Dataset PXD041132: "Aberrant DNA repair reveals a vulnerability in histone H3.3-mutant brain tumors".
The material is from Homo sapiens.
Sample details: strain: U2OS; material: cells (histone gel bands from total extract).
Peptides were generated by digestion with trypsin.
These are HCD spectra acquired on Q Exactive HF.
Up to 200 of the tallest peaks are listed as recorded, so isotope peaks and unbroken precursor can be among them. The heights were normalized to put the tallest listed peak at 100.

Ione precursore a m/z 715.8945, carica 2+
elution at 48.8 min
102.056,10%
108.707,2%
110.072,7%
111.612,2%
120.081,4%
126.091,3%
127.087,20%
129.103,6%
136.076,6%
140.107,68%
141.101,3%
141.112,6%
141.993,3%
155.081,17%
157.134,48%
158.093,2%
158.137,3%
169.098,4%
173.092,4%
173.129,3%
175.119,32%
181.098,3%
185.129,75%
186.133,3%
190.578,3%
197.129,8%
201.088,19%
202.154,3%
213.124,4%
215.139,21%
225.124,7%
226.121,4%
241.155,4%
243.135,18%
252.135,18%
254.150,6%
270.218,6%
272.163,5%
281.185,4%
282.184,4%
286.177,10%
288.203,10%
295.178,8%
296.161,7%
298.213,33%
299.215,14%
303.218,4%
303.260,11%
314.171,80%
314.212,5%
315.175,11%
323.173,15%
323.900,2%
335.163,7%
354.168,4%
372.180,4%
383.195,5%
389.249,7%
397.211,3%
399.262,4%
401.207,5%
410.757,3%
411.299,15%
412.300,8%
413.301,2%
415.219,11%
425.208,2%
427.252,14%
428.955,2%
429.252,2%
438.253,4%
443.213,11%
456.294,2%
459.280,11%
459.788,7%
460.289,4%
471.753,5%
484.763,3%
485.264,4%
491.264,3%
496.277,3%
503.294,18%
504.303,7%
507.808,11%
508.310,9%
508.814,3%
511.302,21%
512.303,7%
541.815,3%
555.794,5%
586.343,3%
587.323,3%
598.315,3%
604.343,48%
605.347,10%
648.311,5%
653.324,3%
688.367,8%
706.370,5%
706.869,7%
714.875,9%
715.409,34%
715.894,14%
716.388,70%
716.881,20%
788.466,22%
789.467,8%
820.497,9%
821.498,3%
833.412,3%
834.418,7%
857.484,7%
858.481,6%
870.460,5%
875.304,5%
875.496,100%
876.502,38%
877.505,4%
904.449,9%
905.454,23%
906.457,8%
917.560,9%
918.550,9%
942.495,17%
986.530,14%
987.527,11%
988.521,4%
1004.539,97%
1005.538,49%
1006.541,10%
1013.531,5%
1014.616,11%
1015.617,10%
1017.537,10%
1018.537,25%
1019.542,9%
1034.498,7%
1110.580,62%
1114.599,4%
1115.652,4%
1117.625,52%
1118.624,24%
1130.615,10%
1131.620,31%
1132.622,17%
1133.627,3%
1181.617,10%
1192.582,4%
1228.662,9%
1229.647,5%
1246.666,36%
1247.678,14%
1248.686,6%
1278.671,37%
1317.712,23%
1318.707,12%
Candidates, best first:
#1 IAELESK(prop)TNTLR (0.90)
PTMs: propionylation on K7 | Chemical formula: C61H107N17O22 | Monoisotopic mass: 1429.7777 Da | Precursor error: -2.2 ppm | Bonds covered: 11 of 11 | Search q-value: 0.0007 | Taxon: Homo sapiens | Order taken from the database: none
What each peak is:
* 102.056 = E immonium
* 157.134 = a2+
* 158.093 = y1-NH3+
* 158.137 = a2+ 13C
* 173.092 = int. AE-CO
* 175.119 = y1+
* 185.129 = b2+
* 186.133 = b2+ 13C
* 197.129 = int. TL-H2O
* 201.088 = int. AE
* 215.139 = int. TL
* 225.124 = int. EL-H2O
* 243.135 = int. EL
* 254.150 = int. SK(prop)-H2O
* 272.163 = int. SK(prop)
* 286.177 = a3+
* 288.203 = y2+
* 296.161 = b3-H2O+
* 314.171 = b3+
* 315.175 = b3+ 13C
* 354.168 = int. ELE-H2O
* 372.180 = int. ELE
* 383.195 = int. ESK(prop)-H2O
* 389.249 = y3+
* 399.262 = a4+
* 401.207 = int. ESK(prop)
* 427.252 = b4+
* 438.253 = y7++
* 443.213 = int. AELE
* 503.294 = y4+
* 604.343 = y5+
* 605.347 = y5+ 13C
* 715.894 = p++
* 788.466 = y6+
* 789.467 = y6+ 13C
* 857.484 = y7-H2O+
* 858.481 = y7-H2O+ 13C
* 875.496 = y7+
* 876.502 = y7+ 13C
* 877.505 = y7+ 13C2
* 986.530 = y8-H2O+
* 987.527 = y8-H2O+ 13C
* 1004.539 = y8+
* 1005.538 = y8+ 13C
* 1006.541 = y8+ 13C2
* 1117.625 = y9+
* 1118.624 = y9+ 13C
* 1228.662 = y10-H2O+
* 1229.647 = y10-NH3+
* 1246.666 = y10+
* 1247.678 = y10+ 13C
* 1248.686 = y10+ 13C2
* 1317.712 = y11+
* 1318.707 = y11+ 13C